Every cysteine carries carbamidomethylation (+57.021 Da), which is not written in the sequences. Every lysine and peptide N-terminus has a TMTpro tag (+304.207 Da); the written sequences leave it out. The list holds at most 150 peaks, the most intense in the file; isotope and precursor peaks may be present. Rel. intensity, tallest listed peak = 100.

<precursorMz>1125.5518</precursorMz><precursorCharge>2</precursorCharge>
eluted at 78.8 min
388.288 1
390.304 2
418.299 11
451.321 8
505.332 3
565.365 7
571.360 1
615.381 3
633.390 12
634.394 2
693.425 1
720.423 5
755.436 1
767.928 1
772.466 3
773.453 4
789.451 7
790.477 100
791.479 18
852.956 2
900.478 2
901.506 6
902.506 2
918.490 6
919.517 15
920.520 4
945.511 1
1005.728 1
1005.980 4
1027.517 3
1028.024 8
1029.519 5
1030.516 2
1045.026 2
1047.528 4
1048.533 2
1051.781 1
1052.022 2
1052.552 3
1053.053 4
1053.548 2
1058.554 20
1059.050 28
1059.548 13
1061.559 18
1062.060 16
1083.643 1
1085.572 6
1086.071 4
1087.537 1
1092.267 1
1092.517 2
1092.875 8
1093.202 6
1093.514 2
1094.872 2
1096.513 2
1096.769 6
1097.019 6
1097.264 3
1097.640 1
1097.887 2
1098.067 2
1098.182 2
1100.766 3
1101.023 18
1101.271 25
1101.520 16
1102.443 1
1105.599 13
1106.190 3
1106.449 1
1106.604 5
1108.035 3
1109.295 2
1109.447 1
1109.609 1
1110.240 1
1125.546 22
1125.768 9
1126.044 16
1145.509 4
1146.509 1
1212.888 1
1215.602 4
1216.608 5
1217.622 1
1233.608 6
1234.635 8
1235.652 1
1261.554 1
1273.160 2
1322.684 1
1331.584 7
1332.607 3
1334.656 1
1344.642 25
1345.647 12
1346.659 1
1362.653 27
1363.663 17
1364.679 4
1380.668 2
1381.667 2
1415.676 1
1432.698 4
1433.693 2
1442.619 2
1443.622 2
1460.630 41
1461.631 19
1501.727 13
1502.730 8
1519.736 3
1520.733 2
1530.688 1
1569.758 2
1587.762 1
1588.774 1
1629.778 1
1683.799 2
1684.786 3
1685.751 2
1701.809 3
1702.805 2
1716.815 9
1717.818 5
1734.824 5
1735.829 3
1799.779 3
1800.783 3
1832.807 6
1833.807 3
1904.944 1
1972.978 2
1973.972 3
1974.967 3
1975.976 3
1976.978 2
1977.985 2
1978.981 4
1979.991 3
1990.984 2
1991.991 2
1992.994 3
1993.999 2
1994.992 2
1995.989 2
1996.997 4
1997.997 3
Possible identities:
1. ISQSS[+79.9663]EEWEPQNK (near certain)
Elemental formula: C82[13C]14H151N20[15N]4O35P
Calculated monoisotopic mass: 2249.0862 Da
Mass error: +1.2 ppm
Labelled peaks: 451.321 = y1, 565.365 = y2, 693.425 = y3, 790.477 = y4, 919.517 = y5, 1105.599 = y6, 1234.635 = y7, 1530.688 = y9, 1832.807 = y12, 418.299 = b1, 505.332 = b2, 633.390 = b3, 720.423 = b4, 1145.509 = b7, 1331.584 = b8, 1460.630 = b9, 1685.751 = b11, 1799.779 = b12, 772.466 = y4-H2O, 773.453 = y4-NH3, 901.506 = y5-H2O, 1432.698 = y9-H3PO4, 1519.736 = y10-H3PO4, 1734.824 = y12-H3PO4, 615.381 = b3-H2O, 789.451 = b5-H3PO4, 918.490 = b6-H3PO4, 1047.528 = b7-H3PO4, 1233.608 = b8-H3PO4, 1362.653 = b9-H3PO4, 1442.619 = b9-H2O, 1587.762 = b11-H3PO4, 1701.809 = b12-H3PO4, 390.304 = a1, 634.394 = b3 M+1, 791.479 = y4 M+1, 902.506 = y5-H2O M+1, 920.520 = y5 M+1, 1048.533 = b7-H3PO4 M+1, 1106.604 = y6 M+1, 1146.509 = b7 M+1, 1363.663 = b9-H3PO4 M+1, 1433.693 = y9-H3PO4 M+1, 1443.622 = b9-H2O M+1, 1461.631 = b9 M+1, 1520.733 = y10-H3PO4 M+1, 1588.774 = b11-H3PO4 M+1, 1702.805 = b12-H3PO4 M+1, 1735.829 = y12-H3PO4 M+1, 1800.783 = b12 M+1, 1833.807 = y12 M+1

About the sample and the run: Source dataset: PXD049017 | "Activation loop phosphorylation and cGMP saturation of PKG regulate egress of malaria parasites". Derived from Plasmodium falciparum 3D7. Sample details: strain: 3D7; material: schizonts; treatment: compound 2 for 2 h then washout for 15 min; extract: phosphopeptides (SMOAC TiO2 and Fe-NTA), high pH reversed-phase fraction; tmt mix: PKG-GFP control, pkg T695A and pkg T695E lines (rapamycin treated), 3 biological x 2 technical replicates; fraction: 4. enzyme=trypsin. Spectra were acquired by CID fragmentation; the instrument was Orbitrap Eclipse.